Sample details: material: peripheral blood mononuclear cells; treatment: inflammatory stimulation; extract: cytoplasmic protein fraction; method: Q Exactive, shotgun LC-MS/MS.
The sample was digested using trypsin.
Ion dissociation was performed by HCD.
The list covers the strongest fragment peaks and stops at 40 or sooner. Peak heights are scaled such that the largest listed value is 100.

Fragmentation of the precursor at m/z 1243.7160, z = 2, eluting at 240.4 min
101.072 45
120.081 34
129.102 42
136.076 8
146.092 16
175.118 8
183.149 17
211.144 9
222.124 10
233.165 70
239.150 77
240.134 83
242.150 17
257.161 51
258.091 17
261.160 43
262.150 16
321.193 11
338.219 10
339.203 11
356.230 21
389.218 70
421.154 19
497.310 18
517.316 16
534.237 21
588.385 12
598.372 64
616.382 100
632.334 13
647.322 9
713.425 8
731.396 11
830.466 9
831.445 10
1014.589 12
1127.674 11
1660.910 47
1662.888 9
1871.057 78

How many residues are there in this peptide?
It has 22 residues.

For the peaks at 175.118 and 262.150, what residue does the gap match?
With a residue mass of 87.032, serine (S) matches the gap of 87.032.

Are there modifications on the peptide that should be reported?
Yes, as follows: carbamidomethylation on C9.

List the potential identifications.
FIQKVPIPC[+57.0215]YLIALVVGALESR (very strong)

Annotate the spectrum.
| m/z | ion |
|---|---|
| 616.382 | b5 |
| 1871.057 | y17 |
| 389.218 | b3 |
| 233.165 | a2 |
| 598.372 | b5-H2O |
| 257.161 | internal QK |
| 1660.910 | y15 |
| 101.072 | Q immonium |
| 261.160 | b2 |
| 120.081 | F immonium |
| 356.230 | internal QKV |
| 534.237 | internal IPC[+57.0215]Y |
| 421.154 | internal PC[+57.0215]Y |
| 242.150 | internal IQ |
| 258.091 | internal PC[+57.0215] |
| 183.149 | internal PI-CO |
| 517.316 | b4 |
| 262.150 | y2 |
| 632.334 | y6 |
| 1014.589 | y10 |
| 588.385 | a5 |
| 1127.674 | y11 |
| 731.396 | y7 |
| 211.144 | internal PI |
| 647.322 | internal PC[+57.0215]YLI |
| 830.466 | y8 |
| 175.118 | y1 |
| 136.076 | Y immonium |
| 713.425 | b6 |